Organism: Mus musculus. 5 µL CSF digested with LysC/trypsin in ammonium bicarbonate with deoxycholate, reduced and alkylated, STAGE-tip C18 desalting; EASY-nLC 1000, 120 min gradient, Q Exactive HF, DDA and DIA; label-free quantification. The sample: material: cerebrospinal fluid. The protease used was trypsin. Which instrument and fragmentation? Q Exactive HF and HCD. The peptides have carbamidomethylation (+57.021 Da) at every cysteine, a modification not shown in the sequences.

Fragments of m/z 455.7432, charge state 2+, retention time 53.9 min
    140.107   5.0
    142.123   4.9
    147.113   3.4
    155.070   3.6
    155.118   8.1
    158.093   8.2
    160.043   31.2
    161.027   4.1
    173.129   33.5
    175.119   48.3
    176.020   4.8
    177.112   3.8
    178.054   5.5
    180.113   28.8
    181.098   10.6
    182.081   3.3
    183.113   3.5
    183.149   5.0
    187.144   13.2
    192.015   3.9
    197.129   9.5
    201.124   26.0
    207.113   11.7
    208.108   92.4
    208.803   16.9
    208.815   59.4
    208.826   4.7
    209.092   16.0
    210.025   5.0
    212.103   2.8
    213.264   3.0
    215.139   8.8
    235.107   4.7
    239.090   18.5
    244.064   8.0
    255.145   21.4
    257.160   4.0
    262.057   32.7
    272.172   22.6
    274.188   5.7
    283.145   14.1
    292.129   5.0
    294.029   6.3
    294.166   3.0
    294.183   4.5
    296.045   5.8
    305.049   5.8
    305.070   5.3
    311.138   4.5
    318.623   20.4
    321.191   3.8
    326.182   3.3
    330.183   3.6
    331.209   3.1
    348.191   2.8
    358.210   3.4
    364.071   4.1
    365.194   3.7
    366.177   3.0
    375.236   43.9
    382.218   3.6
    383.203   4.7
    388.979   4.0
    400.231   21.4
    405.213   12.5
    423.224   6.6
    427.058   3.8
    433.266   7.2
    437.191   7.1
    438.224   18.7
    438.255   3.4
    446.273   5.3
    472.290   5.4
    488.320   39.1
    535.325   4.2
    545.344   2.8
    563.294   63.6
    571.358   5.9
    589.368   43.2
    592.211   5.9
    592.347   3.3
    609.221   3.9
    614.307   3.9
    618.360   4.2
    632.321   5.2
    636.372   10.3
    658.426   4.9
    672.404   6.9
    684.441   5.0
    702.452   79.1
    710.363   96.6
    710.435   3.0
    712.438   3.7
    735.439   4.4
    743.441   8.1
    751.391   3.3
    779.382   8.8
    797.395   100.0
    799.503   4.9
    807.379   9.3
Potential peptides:
1. LSFYQPR - secure, 99%
Mods: none
Molecular formula: C43H63N11O11
Precursor mass error: +1.1 ppm
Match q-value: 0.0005
From protein: Pregnancy zone protein (Pzp, Q61838)
Location: 1207-1213
Precursor neutral mass: 909.472 Da
Termini: one end was not made by the enzyme
Fragment matches: 158.093 = y1-NH3; 173.129 = a2; 175.119 = y1; 183.113 = b2-H2O; 201.124 = b2; 255.145 = y2-NH3; 272.172 = y2; 330.183 = b3-H2O; 348.191 = b3; 382.218 = y3-H2O; 383.203 = y3-NH3; 400.231 = y3; 563.294 = y4; 710.363 = y5; 779.382 = y6-H2O; 797.395 = y6